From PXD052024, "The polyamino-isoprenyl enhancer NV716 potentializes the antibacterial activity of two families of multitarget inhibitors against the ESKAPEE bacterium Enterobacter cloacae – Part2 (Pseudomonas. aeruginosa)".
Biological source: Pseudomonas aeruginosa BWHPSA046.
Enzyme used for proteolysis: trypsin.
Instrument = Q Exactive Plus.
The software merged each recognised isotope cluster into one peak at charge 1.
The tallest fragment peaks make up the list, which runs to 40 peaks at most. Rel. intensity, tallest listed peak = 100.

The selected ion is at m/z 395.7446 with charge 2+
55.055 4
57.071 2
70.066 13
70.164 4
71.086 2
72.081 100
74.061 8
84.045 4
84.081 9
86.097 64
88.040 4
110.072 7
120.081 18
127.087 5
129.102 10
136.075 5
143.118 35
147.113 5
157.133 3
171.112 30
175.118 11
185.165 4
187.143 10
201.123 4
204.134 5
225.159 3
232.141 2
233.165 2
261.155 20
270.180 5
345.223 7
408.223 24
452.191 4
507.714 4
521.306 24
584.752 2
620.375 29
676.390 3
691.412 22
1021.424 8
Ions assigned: 147.113 is y1 +K, 204.134 is y2 +G, 261.155 is y3 +G, 408.223 is y4 +F, 521.306 is y5 +L, 620.375 is y6 +V, 691.412 is y7 +A, 171.112 is b2 +VA, 270.180 is b3 +V, 129.102 is y1-H2O, 143.118 is a2, 72.081 is imm V, 84.081 is imm K-NH3, 86.097 is imm L/I, 120.081 is imm F
ID: VAVLFGGK
Posterior probability: 99%
Chemical formula: C38H63N9O9
Explained intensity: 76%
Bond coverage: 7 of 7
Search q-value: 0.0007
Protein's organism: Pseudomonas aeruginosa
Observed mass: 789.475 Da
Stretches of unproven order: none